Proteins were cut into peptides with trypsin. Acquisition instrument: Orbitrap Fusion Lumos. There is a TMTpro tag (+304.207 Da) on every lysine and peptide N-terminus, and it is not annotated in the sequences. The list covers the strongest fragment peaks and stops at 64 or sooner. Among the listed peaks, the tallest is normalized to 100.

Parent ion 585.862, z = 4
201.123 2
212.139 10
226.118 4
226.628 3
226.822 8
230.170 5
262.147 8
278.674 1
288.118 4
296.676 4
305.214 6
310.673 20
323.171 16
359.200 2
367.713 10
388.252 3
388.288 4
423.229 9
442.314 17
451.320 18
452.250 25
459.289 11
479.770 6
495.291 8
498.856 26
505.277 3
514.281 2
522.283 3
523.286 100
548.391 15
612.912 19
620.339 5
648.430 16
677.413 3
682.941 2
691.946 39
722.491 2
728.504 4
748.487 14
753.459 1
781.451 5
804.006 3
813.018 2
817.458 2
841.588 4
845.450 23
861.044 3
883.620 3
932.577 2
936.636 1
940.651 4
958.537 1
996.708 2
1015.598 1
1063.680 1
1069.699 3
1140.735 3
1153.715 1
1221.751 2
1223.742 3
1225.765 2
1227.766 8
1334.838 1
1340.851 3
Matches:
1. M[Oxidation]APPQISAEVLKK [high, 90%]
Molecular formula: C87[13C]21H185N19[15N]6O28S
Calculated mass: 2339.4068 Da
Bonds covered: 11 of 12
Residues the ladder does not order: P4-Q5
Marked peaks: 523.286: b2, 691.946: y7++, 498.856: y3++, 452.250: b1, 845.450: b5, 612.912: y5++, 451.320: y1, 442.314: y2++, 648.430: y6++, 323.171: PPQ internal, 548.391: y4++, 748.487: y8++, 459.289: b2-CH4SO, 495.291: a2, 305.214: cleaved tag, 620.339: b3, 781.451: b5-CH4SO, 288.118: SAE internal, 226.118: PQ internal, 883.620: y2, 804.006: y9-NH3++, 505.277: b2-H2O, 861.044: y10++, 682.941: y7-H2O++, 817.458: a5, 996.708: y3, 201.123: IS internal, 958.537: b6